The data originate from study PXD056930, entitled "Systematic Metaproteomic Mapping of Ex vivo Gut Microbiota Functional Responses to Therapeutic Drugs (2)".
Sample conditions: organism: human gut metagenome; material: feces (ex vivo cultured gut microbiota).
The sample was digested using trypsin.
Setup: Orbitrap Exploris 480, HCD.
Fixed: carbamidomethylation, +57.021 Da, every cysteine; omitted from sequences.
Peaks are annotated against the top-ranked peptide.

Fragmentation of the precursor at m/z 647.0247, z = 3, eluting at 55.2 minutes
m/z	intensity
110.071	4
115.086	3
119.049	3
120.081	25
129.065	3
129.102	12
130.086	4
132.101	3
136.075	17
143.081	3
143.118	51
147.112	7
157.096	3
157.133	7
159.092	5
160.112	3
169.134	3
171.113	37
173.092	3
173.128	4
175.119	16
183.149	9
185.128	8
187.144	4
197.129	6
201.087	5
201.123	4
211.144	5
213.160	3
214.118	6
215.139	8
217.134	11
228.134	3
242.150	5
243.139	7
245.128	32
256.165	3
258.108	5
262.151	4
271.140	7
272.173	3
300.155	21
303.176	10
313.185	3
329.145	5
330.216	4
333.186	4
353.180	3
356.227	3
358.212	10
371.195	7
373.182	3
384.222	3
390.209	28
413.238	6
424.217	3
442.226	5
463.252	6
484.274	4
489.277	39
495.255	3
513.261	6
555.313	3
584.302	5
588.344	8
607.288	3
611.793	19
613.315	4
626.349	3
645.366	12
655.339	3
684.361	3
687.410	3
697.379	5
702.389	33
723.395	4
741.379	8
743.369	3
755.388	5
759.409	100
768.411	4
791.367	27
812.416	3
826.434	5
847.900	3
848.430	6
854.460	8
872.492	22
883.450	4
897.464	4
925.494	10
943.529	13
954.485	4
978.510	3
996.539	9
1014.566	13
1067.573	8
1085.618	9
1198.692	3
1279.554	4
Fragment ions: 175.119 y(1) +R; 262.151 y(2) +S; 333.186 y(3) +A; 390.209 y(4) +G; 489.277 y(5) +V; 588.344 y(6) +V; 645.366 y(7) +G; 702.389 y(8) +G; 759.409 y(9) +G; 872.492 y(10) +L; 943.529 y(11) +A; 1014.566 y(12) +A; 1198.692 y(14) +LA; 171.113 b(2) +GI; 300.155 b(3) +E; 413.238 b(4) +L; 484.274 b(5) +A; 613.315 b(6) +E; 741.379 b(7) +Q; 854.460 b(8) +L; 925.494 b(9) +A; 996.539 b(10) +A; 1067.573 b(11) +A; 373.182 y(4)-NH3; 143.118 a(2); 115.086 internal-AA-CO; 129.065 internal-GA; 129.102 internal-GV-CO; 143.081 internal-AA; 157.096 internal-GV; 157.133 internal-LA-CO; 173.092 internal-AE-CO; 185.128 internal-LA; 201.087 internal-AE; 214.118 internal-AAA; 228.134 internal-LGG; 242.150 internal-QL; 256.165 internal-LAA; 258.108 internal-EQ; 271.140 internal-GGGV; 313.185 internal-QLA; 329.145 internal-AEQ; 353.180 internal-EQL-H2O; 371.195 internal-EQL; 384.222 internal-QLAA; 442.226 internal-LAEQ
Interpretation: GIELAEQLAAALGGGVVGASR - 99%
Modified residues: none | Theoretical neutral mass: 1938.0534 Da | Backbone bonds with an ion: 19 of 20 | Precursor neutral mass: 1938.052 Da | Residues the ladder does not order: G1-I2